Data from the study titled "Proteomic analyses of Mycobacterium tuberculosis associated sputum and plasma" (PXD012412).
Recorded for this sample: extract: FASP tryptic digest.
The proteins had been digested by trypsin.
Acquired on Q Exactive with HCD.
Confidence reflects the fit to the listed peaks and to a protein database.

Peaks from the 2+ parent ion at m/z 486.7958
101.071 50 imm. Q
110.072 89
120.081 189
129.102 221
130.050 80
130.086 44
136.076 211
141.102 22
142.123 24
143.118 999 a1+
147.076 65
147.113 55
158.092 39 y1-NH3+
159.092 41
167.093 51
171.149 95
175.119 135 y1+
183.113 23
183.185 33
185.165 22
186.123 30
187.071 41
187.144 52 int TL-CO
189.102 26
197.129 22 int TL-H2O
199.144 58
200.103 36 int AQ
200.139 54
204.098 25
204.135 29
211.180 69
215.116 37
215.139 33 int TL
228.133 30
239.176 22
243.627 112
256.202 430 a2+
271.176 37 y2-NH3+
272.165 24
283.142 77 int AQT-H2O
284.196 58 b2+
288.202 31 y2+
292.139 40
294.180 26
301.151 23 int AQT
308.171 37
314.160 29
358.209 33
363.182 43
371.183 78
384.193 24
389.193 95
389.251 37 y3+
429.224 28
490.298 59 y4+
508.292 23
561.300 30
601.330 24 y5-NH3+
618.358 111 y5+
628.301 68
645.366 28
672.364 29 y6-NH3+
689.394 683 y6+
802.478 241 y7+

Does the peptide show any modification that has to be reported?
Yes. Mods: carbamidomethylation on the N-terminus.

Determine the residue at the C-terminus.
Arginine (R)

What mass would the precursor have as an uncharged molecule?
971.577 Da, obtained as 2 × (m/z − 1.00728).

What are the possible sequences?
#1 [+57.0215]-LLAQTTLR: 85%
#2 none of these: 15%

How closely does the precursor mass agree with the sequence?
Theory gives m/z 486.7955; the error is then +0.7 ppm.

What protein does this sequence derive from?
Stomatin (STOM, P27105, Homo sapiens), residues 145 to 152; it is shared, with other genes numbering 1.

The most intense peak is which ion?
The signal at m/z 143.118 is annotated a1+: the first residue (L), charge 1+, minus CO.